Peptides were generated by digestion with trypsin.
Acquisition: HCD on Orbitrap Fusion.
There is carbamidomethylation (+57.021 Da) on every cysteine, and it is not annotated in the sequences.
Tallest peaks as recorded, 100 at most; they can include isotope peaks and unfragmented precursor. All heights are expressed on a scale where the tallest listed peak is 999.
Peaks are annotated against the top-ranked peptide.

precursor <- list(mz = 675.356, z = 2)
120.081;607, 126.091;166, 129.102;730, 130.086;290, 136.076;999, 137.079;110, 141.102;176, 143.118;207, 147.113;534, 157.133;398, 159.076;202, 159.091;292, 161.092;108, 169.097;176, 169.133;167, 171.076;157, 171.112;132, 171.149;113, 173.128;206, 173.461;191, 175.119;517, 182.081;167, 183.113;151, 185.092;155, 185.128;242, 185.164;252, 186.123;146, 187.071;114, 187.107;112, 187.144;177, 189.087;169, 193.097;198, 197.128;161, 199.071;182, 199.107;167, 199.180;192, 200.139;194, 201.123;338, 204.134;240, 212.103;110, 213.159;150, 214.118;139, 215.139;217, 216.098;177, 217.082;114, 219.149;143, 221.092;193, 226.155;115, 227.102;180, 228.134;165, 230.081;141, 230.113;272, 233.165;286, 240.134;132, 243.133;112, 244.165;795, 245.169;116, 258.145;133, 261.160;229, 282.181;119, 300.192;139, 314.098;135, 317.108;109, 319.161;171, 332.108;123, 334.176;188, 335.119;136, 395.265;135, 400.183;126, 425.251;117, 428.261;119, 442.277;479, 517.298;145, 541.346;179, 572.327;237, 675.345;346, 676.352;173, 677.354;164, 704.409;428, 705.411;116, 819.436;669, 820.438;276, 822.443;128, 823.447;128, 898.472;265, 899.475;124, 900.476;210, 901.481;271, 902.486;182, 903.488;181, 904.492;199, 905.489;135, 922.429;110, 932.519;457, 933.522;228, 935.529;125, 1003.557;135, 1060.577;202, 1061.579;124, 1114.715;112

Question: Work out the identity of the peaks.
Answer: 136.076: imm Y; 819.436: y7; 175.119: y1; 442.277: y4; 932.519: y8; 704.409: y6; 820.438: y7 iso1; 230.113: internal TGA; 933.522: y8 iso1; 1060.577: y10; 541.346: y5; 189.087: b2; 171.076: b2-H2O; 1003.557: y9; 400.183: b5-H2O; 1061.579: y10 iso1; 425.251: y4-NH3; 705.411: y6 iso1; 137.079: imm Y iso1; 212.103: internal TGA-H2O; 161.092: a2

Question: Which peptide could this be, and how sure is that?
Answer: {"TSTGAIDYVPVAR": "99%"}

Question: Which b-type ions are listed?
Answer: b2.

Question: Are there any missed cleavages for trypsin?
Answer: There are none.

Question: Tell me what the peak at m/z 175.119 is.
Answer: You are looking at y1 at m/z 175.119, which corresponds to the last residue (R), charge 1+.

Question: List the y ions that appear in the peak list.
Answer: y1, y4, y5, y6, y7, y8, y9 and y10.